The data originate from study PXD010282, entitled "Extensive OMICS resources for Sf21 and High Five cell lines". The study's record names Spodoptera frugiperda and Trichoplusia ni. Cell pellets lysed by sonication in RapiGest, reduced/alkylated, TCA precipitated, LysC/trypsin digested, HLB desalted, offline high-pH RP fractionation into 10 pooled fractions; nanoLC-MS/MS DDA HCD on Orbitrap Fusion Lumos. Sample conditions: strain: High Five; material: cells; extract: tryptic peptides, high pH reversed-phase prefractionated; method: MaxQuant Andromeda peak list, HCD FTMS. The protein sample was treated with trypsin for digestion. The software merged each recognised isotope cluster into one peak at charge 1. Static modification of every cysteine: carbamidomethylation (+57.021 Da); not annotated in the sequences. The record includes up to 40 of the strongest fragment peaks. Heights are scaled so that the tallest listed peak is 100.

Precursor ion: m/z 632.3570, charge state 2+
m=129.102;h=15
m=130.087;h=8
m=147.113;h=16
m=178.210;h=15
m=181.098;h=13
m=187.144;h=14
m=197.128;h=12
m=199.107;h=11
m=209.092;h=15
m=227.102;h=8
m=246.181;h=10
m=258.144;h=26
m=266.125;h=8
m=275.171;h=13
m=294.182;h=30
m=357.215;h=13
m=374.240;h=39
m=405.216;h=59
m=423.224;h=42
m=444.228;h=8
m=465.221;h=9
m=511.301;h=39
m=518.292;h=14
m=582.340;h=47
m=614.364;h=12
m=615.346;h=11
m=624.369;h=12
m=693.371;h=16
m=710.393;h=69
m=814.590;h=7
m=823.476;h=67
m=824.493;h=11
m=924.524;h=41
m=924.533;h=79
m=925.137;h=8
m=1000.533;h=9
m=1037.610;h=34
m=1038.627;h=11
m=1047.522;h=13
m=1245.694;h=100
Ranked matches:
1. EPLTLQAHQVK	99%
Precursor mass error: +0.9 ppm; Explained intensity: 53%; Cleavages seen: 9 of 10; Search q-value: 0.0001; Protein's organism: Trichoplusia ni; Precursor neutral mass: 1262.699 Da
Peak annotations:
y1: 147.113
y2: 246.181
y3: 374.240
y4: 511.301
y5: 582.340
y6: 710.393
y7: 823.476
y8: 924.524
y9: 1037.610
b2: 227.102
y1-H2O: 129.102
y1-NH3: 130.087
y3-NH3: 357.215
y6-NH3: 693.371
b2-H2O: 209.092
b4-H2O: 423.224
a2: 199.107
internal-HQ: 266.125
internal-QAHQ: 465.221
internal-PLTLQA: 624.369